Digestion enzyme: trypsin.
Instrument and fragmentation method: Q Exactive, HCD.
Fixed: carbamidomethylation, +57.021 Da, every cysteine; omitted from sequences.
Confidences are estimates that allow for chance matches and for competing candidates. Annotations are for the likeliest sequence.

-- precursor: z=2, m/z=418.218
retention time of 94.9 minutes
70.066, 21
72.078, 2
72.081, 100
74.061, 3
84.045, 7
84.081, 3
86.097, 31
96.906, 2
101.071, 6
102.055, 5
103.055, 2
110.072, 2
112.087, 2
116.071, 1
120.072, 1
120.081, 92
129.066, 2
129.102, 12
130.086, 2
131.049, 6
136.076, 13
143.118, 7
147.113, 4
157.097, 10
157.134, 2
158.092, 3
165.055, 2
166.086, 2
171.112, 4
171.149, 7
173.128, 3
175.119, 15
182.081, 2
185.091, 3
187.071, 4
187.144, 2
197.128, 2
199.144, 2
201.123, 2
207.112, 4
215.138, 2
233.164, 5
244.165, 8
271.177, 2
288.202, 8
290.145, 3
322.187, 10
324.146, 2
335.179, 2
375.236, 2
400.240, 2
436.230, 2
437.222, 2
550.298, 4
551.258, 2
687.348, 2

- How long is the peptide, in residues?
  It contains 7 residues.

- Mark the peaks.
  72.081 immonium V
84.045 immonium E-H2O
86.097 immonium L/I
102.055 immonium E
112.087 immonium R-NH3
120.081 immonium F
129.102 a2
157.097 b2
158.092 y1-NH3
175.119 y1
187.071 internal GE
322.187 y2
550.298 y4

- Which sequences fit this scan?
  VGELDFR
Certainty: 0.95

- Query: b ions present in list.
  b2.